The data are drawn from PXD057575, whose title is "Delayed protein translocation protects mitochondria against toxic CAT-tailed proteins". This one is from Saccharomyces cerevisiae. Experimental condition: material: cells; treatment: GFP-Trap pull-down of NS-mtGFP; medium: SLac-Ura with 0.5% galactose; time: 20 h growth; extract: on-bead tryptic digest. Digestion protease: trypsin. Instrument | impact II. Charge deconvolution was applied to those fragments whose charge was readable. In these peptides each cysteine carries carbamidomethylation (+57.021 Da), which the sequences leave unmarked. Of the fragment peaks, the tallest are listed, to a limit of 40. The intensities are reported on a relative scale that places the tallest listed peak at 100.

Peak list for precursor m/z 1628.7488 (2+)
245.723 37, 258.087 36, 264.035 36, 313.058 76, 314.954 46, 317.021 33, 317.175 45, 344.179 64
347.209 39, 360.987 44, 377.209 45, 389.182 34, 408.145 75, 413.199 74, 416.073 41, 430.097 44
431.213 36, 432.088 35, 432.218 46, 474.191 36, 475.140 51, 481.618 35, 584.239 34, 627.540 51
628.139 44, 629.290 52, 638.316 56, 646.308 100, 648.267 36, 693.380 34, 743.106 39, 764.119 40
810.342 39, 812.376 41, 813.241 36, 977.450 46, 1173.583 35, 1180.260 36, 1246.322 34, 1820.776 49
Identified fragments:
y5	638.316
y7 +SS	812.376
b3 +[Acetyl]-TSL	344.179
b4 +S	431.213
b6 +SQ	646.308
b9 +PAY	977.450
b4-18	413.199
b6-17	629.290
b11-18	1173.583
Suggested sequence: [Acetyl]-TSLSSQPAYTLVFDPSPSMETYSSTDFQK
Reliability: 60%
Measured neutral mass: 3255.483 Da